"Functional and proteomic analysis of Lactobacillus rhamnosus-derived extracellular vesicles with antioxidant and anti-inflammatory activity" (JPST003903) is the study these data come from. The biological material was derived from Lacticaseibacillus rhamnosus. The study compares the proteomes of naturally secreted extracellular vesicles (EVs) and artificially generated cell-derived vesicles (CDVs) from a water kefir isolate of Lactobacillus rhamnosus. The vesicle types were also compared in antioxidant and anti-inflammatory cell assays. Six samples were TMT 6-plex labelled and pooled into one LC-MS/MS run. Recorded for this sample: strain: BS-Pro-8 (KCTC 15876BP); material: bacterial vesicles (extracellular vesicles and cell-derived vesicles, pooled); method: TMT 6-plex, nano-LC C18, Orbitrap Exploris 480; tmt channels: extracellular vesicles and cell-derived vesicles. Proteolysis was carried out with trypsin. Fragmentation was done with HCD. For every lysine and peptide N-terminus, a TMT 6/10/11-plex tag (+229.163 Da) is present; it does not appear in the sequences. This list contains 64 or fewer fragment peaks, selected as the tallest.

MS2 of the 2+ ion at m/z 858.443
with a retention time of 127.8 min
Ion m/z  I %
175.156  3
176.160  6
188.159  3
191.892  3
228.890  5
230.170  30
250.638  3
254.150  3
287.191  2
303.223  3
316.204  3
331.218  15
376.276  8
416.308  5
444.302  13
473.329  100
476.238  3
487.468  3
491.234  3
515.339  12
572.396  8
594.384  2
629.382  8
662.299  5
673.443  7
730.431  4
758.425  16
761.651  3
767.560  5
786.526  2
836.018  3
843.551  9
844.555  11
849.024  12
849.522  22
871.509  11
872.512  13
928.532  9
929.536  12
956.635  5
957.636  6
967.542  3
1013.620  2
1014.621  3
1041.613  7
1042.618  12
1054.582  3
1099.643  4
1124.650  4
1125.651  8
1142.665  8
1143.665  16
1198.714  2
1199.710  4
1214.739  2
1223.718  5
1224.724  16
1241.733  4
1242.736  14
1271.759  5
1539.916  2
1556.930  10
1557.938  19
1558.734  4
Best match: MDADSPFEAFK (0.90)
Modifications: only the fixed ones
Molecular formula: C72[13C]8H120N14[15N]2O23S
Backbone bonds with an ion: 5 of 10
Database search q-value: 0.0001
Precursor neutral mass: 1714.871 Da
Peaks accounted for: 376.28 is y1, 594.38 is y3, 967.54 is y6, 1054.58 is y7, 476.24 is b2, 662.30 is b4, 230.17 is tag ion
Likely interfering peptide: TLANELGLTVPK (2+), giving 444.30 is b2, 473.33 is y2, 515.34 is b3, 572.40 is y3, 629.38 is b4, 673.44 is y4, 758.43 is b5, 786.53 is y5, 843.55 is y6, 871.51 is b6, 928.53 is b7, 956.64 is y7, 1041.61 is b8, 1142.67 is b9, 1241.73 is b10